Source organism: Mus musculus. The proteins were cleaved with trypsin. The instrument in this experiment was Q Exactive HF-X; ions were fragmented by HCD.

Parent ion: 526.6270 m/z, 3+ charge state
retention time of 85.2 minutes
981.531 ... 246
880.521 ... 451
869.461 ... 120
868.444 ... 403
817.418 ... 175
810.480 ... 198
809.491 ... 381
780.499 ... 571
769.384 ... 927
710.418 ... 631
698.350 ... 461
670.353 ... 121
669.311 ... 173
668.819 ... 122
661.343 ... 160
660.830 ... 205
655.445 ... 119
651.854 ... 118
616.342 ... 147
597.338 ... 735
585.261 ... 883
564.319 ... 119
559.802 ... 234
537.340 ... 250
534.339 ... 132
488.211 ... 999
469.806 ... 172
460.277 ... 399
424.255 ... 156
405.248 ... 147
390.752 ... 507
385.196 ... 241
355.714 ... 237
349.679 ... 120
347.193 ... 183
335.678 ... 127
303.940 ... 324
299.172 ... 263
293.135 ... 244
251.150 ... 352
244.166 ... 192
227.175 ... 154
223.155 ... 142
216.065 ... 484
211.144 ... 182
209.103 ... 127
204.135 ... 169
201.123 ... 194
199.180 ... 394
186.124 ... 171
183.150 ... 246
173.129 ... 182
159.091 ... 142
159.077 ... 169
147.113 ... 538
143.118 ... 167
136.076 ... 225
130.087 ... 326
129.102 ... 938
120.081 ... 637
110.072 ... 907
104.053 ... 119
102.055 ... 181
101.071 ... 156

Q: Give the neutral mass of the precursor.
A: Neutral mass: 1576.859 Da; formula: (m/z − 1.00728) × 3.

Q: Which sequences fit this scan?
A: DRTDPLAVLHLAEK
Probability: 0.99

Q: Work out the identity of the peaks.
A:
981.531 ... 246 b9
880.521 ... 451 y8
869.461 ... 120 unknown
868.444 ... 403 b8
817.418 ... 175 unknown
810.480 ... 198 unknown
809.491 ... 381 y7
780.499 ... 571 unknown
769.384 ... 927 b7
710.418 ... 631 y6
698.350 ... 461 b6
670.353 ... 121 a6
669.311 ... 173 unknown
668.819 ... 122 unknown
661.343 ... 160 unknown
660.830 ... 205 unknown
655.445 ... 119 unknown
651.854 ... 118 b12++
616.342 ... 147 b11++
597.338 ... 735 y5
585.261 ... 883 b5
564.319 ... 119 unknown
559.802 ... 234 b10++
537.340 ... 250 unknown
534.339 ... 132 unknown
488.211 ... 999 b4
469.806 ... 172 unknown
460.277 ... 399 y4
424.255 ... 156 unknown
405.248 ... 147 y7++
390.752 ... 507 unknown
385.196 ... 241 b7++
355.714 ... 237 y6++
349.679 ... 120 b6++
347.193 ... 183 y3
335.678 ... 127 unknown
303.940 ... 324 unknown
299.172 ... 263 y5++
293.135 ... 244 b5++
251.150 ... 352 internal LH
244.166 ... 192 unknown
227.175 ... 154 unknown
223.155 ... 142 internal LH-CO
216.065 ... 484 unknown
211.144 ... 182 internal PL
209.103 ... 127 unknown
204.135 ... 169 unknown
201.123 ... 194 unknown
199.180 ... 394 unknown
186.124 ... 171 unknown
183.150 ... 246 internal PL-CO
173.129 ... 182 unknown
159.091 ... 142 unknown
159.077 ... 169 unknown
147.113 ... 538 y1
143.118 ... 167 unknown
136.076 ... 225 unknown
130.087 ... 326 y1-NH3
129.102 ... 938 y1-H2O
120.081 ... 637 unknown
110.072 ... 907 immonium H
104.053 ... 119 unknown
102.055 ... 181 immonium E
101.071 ... 156 unknown

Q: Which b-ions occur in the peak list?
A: b4, b5, b6, b7, b8, b9, b10, b11 and b12.

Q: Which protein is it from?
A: ETS-related transcription factor Elf-3 (Elf3, Q3UPW2), residues 62 to 75.

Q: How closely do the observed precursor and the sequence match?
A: We calculate m/z 526.6264, so the error is +1.2 ppm.